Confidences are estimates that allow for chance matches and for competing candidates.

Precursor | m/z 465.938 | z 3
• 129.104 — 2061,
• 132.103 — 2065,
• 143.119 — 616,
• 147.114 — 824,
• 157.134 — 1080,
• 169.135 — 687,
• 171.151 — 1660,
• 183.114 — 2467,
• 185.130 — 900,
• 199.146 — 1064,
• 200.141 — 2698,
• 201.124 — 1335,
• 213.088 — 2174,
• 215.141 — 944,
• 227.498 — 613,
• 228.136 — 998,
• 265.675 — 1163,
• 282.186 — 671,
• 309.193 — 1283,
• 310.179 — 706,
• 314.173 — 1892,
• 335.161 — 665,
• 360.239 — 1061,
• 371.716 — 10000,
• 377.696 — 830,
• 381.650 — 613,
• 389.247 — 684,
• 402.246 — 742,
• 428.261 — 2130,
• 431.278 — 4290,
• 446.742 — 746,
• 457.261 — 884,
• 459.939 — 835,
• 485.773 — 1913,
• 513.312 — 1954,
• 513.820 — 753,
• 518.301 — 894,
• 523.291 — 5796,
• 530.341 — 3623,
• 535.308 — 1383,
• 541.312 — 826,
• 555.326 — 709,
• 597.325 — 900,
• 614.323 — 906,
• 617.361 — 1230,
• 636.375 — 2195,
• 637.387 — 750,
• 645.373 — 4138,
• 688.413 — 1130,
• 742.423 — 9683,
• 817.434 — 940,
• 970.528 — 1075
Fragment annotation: 371.716 y(7)++; 742.423 y(7)+; 523.291 b(5)-H2O+; 431.278 y(4)+; 645.373 y(6)+; 530.341 y(5)+; 200.141 a(2)+; 636.375 b(6)-H2O+; 213.088 int PD; 428.261 y(8)++; 129.104 y(1)-H2O+; 513.312 y(5)-NH3+; 485.773 y(9)++; 314.173 int VVD; 171.151 int VV-CO; 535.308 y(10)++; 309.193 b(3)-H2O+; 265.675 y(5)++; 970.528 y(9)+; 199.146 int VV; 360.239 y(3)+; 228.136 b(2)+; 459.939 p-H2O+++; 541.312 b(5)+; 147.114 y(1)+; 310.179 b(3)-NH3+
Sequence: QVVVDIPDVAGRK (confidence 99%)
Theoretical neutral mass: 1394.7882 Da; Bonds covered: 10 of 12; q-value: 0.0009; Protein: ATP-dependent zinc metalloprotease FtsH (ftsH, A0A1M6DXY9); Location: 323-335; Order not fixed by the main ion series: Q1-V2, G11-R12

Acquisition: The biological material was derived from Desulfofundulus sp. TPOSR. Proteins were digested with trypsin. Acquisition details: instrument Orbitrap Exploris 480, fragmentation HCD.